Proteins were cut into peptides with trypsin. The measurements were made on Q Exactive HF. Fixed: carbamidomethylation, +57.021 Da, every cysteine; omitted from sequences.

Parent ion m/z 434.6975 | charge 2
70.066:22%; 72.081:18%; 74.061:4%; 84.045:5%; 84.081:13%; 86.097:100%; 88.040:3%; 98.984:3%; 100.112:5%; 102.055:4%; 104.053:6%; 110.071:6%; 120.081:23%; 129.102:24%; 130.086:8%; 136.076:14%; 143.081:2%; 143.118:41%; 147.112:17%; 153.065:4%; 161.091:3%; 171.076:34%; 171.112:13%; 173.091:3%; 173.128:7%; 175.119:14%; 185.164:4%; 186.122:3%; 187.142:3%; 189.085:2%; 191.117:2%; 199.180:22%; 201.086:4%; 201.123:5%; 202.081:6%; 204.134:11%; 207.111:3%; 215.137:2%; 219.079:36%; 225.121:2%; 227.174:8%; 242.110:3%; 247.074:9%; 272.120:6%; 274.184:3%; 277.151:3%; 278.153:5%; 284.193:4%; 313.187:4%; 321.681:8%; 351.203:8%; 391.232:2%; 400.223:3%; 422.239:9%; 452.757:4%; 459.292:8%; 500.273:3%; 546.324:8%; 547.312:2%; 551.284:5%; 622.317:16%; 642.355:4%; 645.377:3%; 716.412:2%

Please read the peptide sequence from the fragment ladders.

The precursor sits at m/z 434.6975 with charge 2+, so the neutral mass is 867.380 Da.

y-ion ladder, read starting at the C-terminus, from H2O plus a proton (19.018):
y1 147.112: +128.094 = K
y2 204.134: +57.022 = G
y3 351.203: +147.069 = F
y4 422.239: +71.036 = A
y5 551.284: +129.045 = E
y6 622.317: +71.033 = A
Whole peptide (MH+) minus the last y ion: 246.07 = a gap consistent with D + M

The steps fix <gap 246.07>AEAFGK, where a mass stands for residues that they leave open.

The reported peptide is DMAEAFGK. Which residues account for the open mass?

246.07 Da is DM, whose residues add up to 246.067.
The peptide's calculated mass is 867.380 Da.

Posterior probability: 99%
Fragment annotation:
147.112	y1
204.134	y2
351.203	y3
422.239	y4
551.284	y5
622.317	y6
247.074	b2
129.102	y1-H2O
130.086	y1-NH3
186.122	y2-H2O
88.040	a1
219.079	a2
84.045	immonium E-H2O
84.081	immonium K-NH3
102.055	immonium E
104.053	immonium M
120.081	immonium F